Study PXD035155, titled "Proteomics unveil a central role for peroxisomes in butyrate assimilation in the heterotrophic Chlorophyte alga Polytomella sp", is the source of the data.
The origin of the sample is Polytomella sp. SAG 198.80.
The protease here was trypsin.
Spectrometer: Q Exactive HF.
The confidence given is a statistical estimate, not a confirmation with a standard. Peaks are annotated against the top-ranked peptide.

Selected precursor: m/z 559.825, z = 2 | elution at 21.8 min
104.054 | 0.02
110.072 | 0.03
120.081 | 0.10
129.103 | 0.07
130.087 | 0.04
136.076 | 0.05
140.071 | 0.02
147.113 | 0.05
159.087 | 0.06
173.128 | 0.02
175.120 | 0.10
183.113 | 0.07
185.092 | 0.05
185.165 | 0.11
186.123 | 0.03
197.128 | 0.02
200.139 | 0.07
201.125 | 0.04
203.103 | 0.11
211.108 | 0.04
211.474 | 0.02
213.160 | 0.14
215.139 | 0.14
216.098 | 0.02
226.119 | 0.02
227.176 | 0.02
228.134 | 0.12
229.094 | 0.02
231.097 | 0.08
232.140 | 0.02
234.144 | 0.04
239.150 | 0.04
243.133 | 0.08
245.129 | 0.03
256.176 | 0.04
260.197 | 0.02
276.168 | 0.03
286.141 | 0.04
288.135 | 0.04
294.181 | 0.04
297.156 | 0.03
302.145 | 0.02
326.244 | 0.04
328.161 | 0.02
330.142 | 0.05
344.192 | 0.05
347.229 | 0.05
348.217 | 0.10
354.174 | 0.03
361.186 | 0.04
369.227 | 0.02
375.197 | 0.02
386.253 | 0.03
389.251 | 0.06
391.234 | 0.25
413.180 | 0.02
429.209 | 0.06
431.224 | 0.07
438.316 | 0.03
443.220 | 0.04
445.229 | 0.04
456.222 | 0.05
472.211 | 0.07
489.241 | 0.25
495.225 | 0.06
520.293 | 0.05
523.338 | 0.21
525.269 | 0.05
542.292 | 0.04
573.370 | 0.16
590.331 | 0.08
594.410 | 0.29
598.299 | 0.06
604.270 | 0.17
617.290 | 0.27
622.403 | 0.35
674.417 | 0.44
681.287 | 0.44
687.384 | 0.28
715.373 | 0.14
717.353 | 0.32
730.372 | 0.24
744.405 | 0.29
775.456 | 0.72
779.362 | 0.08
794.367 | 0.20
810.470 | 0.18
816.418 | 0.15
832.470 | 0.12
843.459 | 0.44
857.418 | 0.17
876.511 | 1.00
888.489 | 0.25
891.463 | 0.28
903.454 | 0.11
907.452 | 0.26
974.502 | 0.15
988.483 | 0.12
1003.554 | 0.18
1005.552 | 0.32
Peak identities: 175.12 = y1 +R | 276.17 = y2 +T | 389.25 = y3 +L | 573.37 = y5 +AL | 674.42 = y6 +T | 775.46 = y7 +T | 876.51 = y8 +T | 1005.55 = y9 +E | 243.13 = b2 +LE | 445.23 = b4 +TT | 215.14 = a2
Potential peptides:
1) LETTTALLTR	99%
Modified residues: none
Formula: C48H87N13O17
Share of listed intensity explained: 25%
Cleavages seen: 8 of 9
Protein: Exportin-7/Ran-binding protein 17 TPR repeats domain-containing protein (PPAR00522_LOCUS3581, A0A7S0UUX3)
Observed mass: 1117.635 Da
Order not shown by the fragments: A6-L7